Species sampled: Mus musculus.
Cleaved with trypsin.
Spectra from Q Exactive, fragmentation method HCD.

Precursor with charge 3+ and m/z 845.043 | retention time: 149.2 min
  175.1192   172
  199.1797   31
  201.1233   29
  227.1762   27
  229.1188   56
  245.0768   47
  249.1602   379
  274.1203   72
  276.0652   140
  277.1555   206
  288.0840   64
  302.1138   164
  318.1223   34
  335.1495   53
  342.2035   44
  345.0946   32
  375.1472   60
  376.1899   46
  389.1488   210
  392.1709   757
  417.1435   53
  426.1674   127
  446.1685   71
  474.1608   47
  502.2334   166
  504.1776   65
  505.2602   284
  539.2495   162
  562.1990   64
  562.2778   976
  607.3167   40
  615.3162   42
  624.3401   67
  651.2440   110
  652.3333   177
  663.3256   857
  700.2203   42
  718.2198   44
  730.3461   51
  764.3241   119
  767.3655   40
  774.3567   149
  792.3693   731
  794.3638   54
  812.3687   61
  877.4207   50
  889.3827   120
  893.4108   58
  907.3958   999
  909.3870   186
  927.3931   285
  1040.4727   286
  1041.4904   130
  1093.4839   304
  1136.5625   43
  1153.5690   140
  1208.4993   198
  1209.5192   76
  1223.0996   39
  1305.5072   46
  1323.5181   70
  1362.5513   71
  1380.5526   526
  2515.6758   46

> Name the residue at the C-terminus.
Arginine, written R.

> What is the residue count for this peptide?
21 residues long.

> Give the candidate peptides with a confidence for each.
LYFDLC[Carbamidomethyl]DLIGDDWDETGLGC[Carbamidomethyl]R (almost certain, 99%)

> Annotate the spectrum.
y1 175.1192, internal-LI-CO 199.1797, internal-DL-CO 201.1233, internal-LI 227.1762, internal-DL 229.1188, internal-DE 245.0768, a2 249.1602, internal-LC[Carbamidomethyl] 274.1203, internal-C[Carbamidomethyl]D 276.0652, b2 277.1555, internal-GDD 288.0840, internal-DW 302.1138, y2-NH3 318.1223, y2 335.1495, internal-DLI 342.2035, y3-NH3 375.1472, internal-FDL 376.1899, internal-DLC[Carbamidomethyl] 389.1488, y3 392.1709, internal-DDW 417.1435, internal-YFD 426.1674, internal-GDDW 474.1608, internal-LC[Carbamidomethyl]DL 502.2334, internal-DLC[Carbamidomethyl]D 504.1776, y4 505.2602, b4 539.2495, y5 562.2778, a5 624.3401, b5 652.3333, y6 663.3256, y7-H2O 774.3567, y7 792.3693, b6-H2O 794.3638, b6 812.3687, y8-H2O 889.3827, y8 907.3958, b7-H2O 909.3870, b7 927.3931, b8 1040.4727, y9 1093.4839, b9 1153.5690, y10 1208.4993, y11-H2O 1305.5072, y11 1323.5181, y12-H2O 1362.5513, y12 1380.5526